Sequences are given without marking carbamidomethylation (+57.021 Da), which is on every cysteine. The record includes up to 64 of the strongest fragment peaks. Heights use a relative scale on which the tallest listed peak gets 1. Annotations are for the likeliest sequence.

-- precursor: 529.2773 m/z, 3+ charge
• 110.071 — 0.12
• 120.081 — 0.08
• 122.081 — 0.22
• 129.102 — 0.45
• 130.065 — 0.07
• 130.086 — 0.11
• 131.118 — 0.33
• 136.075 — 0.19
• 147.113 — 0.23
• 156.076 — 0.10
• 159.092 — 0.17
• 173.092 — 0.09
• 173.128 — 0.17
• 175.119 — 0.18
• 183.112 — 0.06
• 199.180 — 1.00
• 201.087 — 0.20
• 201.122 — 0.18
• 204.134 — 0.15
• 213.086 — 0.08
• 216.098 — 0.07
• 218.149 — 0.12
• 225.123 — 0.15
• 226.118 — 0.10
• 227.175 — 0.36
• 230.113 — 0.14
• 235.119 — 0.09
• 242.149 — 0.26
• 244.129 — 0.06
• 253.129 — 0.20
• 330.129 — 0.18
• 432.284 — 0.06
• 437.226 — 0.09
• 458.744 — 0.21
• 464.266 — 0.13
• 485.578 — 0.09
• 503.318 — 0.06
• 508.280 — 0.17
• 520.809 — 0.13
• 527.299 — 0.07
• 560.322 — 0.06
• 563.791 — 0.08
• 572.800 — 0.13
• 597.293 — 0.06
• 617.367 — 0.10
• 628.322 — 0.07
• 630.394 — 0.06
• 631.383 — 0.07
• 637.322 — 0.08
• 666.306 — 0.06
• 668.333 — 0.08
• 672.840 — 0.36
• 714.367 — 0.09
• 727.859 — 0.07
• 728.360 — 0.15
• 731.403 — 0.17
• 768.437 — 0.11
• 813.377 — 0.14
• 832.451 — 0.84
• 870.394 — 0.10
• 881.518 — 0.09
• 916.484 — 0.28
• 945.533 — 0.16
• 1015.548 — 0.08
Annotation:
175.12  y1 +R
630.39  y5
916.48  y9
458.74  y9 2+
1015.55  y10 +V
508.28  y10 2+
572.80  y11 2+ +E
637.32  y12 2+ +E
672.84  y13 2+ +A
242.15  b2 +LQ
563.79  y11-H2O 2+
628.32  y12-H2O 2+
727.86  y14-H2O 2+
728.36  y14-NH3 2+
225.12  b2-NH3
330.13  internal AEE
Sequence: LQAEEVGGGDKEVVR - 99%
Molecular formula: C66H112N20O25
Calculated mass: 1584.8107 Da
Matched intensity: 24%
Bond coverage: 7 of 14
Source protein: Magnesium protoporphyrin IX methyltransferase, chloroplastic (CHLM, Q9SW18)
Position in protein: 80-94
Stretches of unproven order: L1-Q2, G7-D10, K11-V14

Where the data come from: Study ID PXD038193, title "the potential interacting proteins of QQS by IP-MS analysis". Origin (species): Arabidopsis thaliana. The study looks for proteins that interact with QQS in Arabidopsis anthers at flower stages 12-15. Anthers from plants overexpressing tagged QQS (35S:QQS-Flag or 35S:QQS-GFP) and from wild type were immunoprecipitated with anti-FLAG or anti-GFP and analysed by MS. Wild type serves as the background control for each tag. Experimental condition: material: anthers; time: flower stage 12-15; genotype: QQS overexpression (35S:QQS-Flag); extract: anti-FLAG immunoprecipitation. Digestion: trypsin. Fragmentation by HCD; spectra measured on LTQ.